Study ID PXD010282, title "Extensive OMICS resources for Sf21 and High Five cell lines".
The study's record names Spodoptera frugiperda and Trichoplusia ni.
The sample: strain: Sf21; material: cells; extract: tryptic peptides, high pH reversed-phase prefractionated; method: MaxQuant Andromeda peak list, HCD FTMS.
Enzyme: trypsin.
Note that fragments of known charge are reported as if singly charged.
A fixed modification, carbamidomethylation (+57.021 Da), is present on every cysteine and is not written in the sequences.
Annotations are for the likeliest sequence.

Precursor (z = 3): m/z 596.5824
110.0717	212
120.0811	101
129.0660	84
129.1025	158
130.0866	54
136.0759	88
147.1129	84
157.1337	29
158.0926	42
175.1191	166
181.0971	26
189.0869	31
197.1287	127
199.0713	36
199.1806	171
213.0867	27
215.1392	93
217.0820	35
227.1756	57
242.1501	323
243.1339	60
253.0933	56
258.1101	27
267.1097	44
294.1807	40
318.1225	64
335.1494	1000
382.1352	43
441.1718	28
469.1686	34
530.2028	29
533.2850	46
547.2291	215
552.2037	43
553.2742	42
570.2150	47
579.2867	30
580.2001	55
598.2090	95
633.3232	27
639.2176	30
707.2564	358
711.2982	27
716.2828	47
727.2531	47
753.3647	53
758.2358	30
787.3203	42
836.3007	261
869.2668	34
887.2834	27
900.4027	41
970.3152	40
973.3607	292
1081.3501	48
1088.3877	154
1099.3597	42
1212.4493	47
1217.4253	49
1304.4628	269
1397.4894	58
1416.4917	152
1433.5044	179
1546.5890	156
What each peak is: 175.1191 is y1 +R, 335.1494 is y2 +C, 547.2291 is y4 +PD, 707.2564 is y5 +C, 836.3007 is y6 +E, 973.3607 is y7 +H, 1088.3877 is y8 +D, 1217.4253 is y9 +E, 1304.4628 is y10 +S, 1433.5044 is y11 +E, 1546.5890 is y12 +L, 129.0660 is b2 +GA, 242.1501 is b3 +L, 158.0926 is y1-NH3, 318.1225 is y2-NH3, 530.2028 is y4-NH3, 189.0869 is int(ES-CO), 199.0713 is int(ES-H2O), 199.1806 is int(LL-CO), 213.0867 is int(PD), 215.1392 is int(LE-CO), 217.0820 is int(ES), 227.1756 is int(LL), 243.1339 is int(LE), 253.0933 is int(DH), 267.1097 is int(HE), 382.1352 is int(EDH), 469.1686 is int(SEDH), 110.0717 is immonium H
Potential peptides:
- GALLESEDHECPDCR [almost certain, 99%]
Mods: only the fixed ones | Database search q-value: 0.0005 | Stretches of unproven order: G1-A2, P12-D13